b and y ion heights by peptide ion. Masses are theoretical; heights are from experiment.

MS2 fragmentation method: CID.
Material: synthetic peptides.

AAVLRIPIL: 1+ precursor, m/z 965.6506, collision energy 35
342.239 40 y3
355.234 70 b4
455.323 30 y4
511.335 999 b5
611.424 70 y5
624.419 350 b6
721.472 40 b7
724.508 40 y6
823.576 20 y7
834.556 360 b8
894.614 10 y8

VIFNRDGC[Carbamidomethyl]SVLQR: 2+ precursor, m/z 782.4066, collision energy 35
303.178 50 y2
373.203 20 b6 2+
381.700 50 y6 2+
410.211 20 y7 2+
416.262 90 y3
467.724 30 y8 2+
474.271 10 b4
515.330 50 y4
545.775 30 y9 2+
574.779 10 b10 2+
602.362 130 y5
602.796 80 y10 2+
630.372 120 b5
631.322 50 b11 2+
676.330 100 y11 2+
695.351 70 b12 2+
732.872 30 y12 2+
745.399 869 b6
762.393 50 y6
802.421 50 b7
819.414 999 y7
934.441 320 y8
962.451 30 b8
1049.483 80 b9
1148.552 200 b10
1261.636 150 b11
1389.694 250 b12

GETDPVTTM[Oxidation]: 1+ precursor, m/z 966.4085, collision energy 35
368.149 100 y3
403.146 30 b4
500.199 60 b5
564.270 779 y5
599.267 579 b6
679.297 100 y6
700.315 619 b7
780.344 80 y7
801.362 999 b8

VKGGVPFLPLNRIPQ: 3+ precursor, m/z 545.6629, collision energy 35
244.129 170 y2
342.214 130 b4
343.205 70 b7 2+
357.213 20 y3
399.747 120 b8 2+
419.251 999 y7 2+
441.282 40 b5
448.274 30 b9 2+
475.793 70 y8 2+
504.816 60 b10 2+
513.314 20 y4
561.837 10 b11 2+
597.853 30 y10 2+
627.357 90 y5
639.888 40 b12 2+
685.403 90 b7
696.430 689 b13 2+
740.441 30 y6
744.956 30 b14 2+
798.487 410 b8
837.494 280 y7

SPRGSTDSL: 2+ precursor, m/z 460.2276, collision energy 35
132.102 60 y1
185.092 20 b2
219.134 519 y2
293.651 20 b6 2+
334.161 60 y3
341.193 130 b3
351.164 200 b7 2+
368.185 100 y7 2+
394.680 799 b8 2+
398.215 50 b4
416.712 120 y8 2+
435.209 40 y4
485.247 110 b5
579.262 60 y6
586.294 230 b6
701.321 999 b7
735.363 50 y7
788.353 689 b8

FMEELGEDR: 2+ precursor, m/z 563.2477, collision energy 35
175.119 30 y1
279.116 220 b2
290.146 90 y2
408.159 120 b3
419.188 70 y3
424.193 20 y7 2+
476.210 719 y4
489.713 50 y8 2+
537.201 170 b4
589.294 280 y5
650.285 250 b5
707.307 40 b6
718.337 280 y6
836.349 50 b7
847.379 999 y7
951.376 30 b8
978.420 60 y8

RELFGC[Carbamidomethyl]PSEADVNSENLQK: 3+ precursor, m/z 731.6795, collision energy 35
275.171 40 y2
382.181 20 b6 2+
388.255 50 y3
399.235 30 b3
416.712 20 y7 2+
430.708 10 b7 2+
466.246 30 y8 2+
474.224 30 b8 2+
502.298 160 y4
523.759 30 y9 2+
538.745 120 b9 2+
546.303 80 b4
559.278 40 y10 2+
574.264 270 b10 2+
603.325 40 b5
623.799 30 y11 2+
631.341 380 y5
667.315 170 y12 2+
681.311 999 b12 2+
715.842 190 y13 2+
718.373 240 y6
738.333 20 b13 2+
763.356 360 b6
781.849 170 b14 2+
795.857 30 y14 2+
824.368 60 y15 2+
832.416 619 y7
846.370 240 b15 2+
897.902 20 y16 2+
903.392 140 b16 2+
931.484 110 y8
947.440 40 b8
954.444 10 y17 2+
959.934 350 b17 2+
1023.963 669 b18 2+
1046.511 160 y9
1076.483 60 b9
1117.548 90 y10
1147.520 40 b10
1246.591 20 y11
1262.547 70 b11
1361.615 20 b12

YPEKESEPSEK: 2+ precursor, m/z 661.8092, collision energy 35
261.123 70 b2
276.155 30 y2
363.187 40 y3
390.166 100 b3
460.240 739 y4
467.230 60 y8 2+
518.261 120 b4
531.751 80 y9 2+
580.278 999 y10 2+
588.756 30 b10 2+
589.283 60 y5
647.304 70 b5
676.315 220 y6
734.336 40 b6
805.357 430 y7
863.378 549 b7
933.452 360 y8
960.431 20 b8
1047.463 50 b9
1062.495 230 y9
1159.548 40 y10
1176.505 140 b10

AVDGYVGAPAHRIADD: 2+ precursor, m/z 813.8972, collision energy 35
286.140 20 b3
320.109 20 y3
343.161 10 b4
433.193 30 y4
447.725 20 y8 2+
483.244 10 y9 2+
506.225 160 b5
511.754 50 y10 2+
519.754 30 b11 2+
561.289 90 y11 2+
589.294 170 y5
597.804 80 b12 2+
605.293 140 b6
642.820 60 y12 2+
654.346 190 b13 2+
662.314 90 b7
671.331 350 y13 2+
689.865 330 b14 2+
726.353 120 y6
728.844 190 y14 2+
733.352 220 b8
747.378 659 b15 2+
778.379 70 y15 2+
797.390 120 y7
894.443 999 y8
901.441 20 b10
965.480 140 y9
1022.501 849 y10
1038.500 130 b11
1121.570 340 y11
1194.601 50 b12
1341.655 20 y13
1456.682 10 y14

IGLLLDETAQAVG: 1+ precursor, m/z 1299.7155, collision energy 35
625.392 20 b6
754.435 30 b7
855.482 20 b8
926.519 100 b9
1054.578 260 b10
1125.615 579 b11
1224.683 999 b12

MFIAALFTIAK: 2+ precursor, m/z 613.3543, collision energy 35
218.150 34 y2
279.116 449 b2
331.234 123 y3
346.721 22 y6 2+
382.239 11 y7 2+
392.200 270 b3
417.758 11 y8 2+
432.282 270 y4
463.237 191 b4
474.300 79 y9 2+
534.274 225 b5
547.834 56 y10 2+
579.350 393 y5
647.359 270 b6
692.434 348 y6
763.471 483 y7
794.427 281 b7
834.508 808 y8
895.475 67 b8
947.592 999 y9
1008.559 45 b9
1079.596 79 b10
1094.661 101 y10